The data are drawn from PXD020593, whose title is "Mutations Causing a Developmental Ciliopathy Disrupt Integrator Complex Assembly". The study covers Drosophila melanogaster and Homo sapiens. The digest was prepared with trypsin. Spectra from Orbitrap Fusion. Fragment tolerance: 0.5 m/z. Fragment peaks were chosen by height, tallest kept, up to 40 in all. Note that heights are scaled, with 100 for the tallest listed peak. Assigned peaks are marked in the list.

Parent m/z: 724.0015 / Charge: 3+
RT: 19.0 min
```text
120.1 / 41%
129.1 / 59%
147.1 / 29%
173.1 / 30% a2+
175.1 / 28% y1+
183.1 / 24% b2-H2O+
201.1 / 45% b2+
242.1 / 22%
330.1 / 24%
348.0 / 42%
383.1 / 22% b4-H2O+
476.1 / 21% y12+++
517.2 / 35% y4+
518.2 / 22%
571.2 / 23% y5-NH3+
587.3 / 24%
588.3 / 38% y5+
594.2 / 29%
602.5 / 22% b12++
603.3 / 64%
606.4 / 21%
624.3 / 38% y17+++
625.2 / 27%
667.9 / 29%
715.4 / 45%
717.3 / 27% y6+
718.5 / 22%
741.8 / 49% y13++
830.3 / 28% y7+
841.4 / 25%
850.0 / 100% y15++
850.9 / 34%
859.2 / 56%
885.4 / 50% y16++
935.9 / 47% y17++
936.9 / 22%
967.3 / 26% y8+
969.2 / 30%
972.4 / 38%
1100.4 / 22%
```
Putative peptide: EAVTASEGEDDVHLEADNIR
Estimated probability: 0.99
Formula: C88H140N26O38
Calculated monoisotopic mass: 2168.9822 Da
Matched intensity: 47%
Cleavages seen: 12 of 19
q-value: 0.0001
Taxon: Drosophila melanogaster
Neutral mass: 2168.983 Da
Order taken from the database: E1-A2, S6-E7, E9-V12, D17-I19